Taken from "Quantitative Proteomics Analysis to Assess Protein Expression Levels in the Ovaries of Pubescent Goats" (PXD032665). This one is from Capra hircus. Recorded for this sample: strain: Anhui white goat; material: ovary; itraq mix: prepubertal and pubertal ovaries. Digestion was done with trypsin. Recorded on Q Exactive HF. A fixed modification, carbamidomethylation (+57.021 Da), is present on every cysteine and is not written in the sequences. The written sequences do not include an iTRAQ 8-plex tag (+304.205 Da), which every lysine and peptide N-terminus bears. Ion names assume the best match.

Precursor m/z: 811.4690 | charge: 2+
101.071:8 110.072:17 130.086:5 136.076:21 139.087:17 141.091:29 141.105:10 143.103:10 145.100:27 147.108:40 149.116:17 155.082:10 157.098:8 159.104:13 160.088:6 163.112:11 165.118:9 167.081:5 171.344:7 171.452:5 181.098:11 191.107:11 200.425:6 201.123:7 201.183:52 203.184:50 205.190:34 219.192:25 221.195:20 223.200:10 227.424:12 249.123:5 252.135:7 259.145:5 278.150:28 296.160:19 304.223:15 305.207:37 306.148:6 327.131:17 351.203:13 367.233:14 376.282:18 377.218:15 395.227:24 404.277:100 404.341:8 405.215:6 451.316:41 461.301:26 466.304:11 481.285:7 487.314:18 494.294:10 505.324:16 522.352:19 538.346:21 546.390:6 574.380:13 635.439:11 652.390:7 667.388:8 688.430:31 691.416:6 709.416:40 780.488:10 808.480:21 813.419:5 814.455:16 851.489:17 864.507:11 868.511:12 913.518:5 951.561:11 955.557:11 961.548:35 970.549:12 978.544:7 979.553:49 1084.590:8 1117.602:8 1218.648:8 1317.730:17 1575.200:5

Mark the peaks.
m/z 376.282: a1
m/z 404.277: b1
m/z 451.316: y1
m/z 487.314: b2-18
m/z 505.324: b2
m/z 538.346: y2
m/z 652.390: b3
m/z 667.388: y3
m/z 709.416: b4
m/z 780.488: a5
m/z 808.480: b5
m/z 814.455: y4
m/z 913.518: y5
m/z 955.557: b6
m/z 970.549: y6
m/z 1084.590: b7
m/z 1117.602: y7
m/z 1218.648: y8

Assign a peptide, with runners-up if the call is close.
VTFGVFESK (99%)

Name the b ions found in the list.
b1, b2, b3, b4, b5, b6 and b7.

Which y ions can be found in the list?
y1, y2, y3, y4, y5, y6, y7 and y8.

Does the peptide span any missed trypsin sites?
There are none.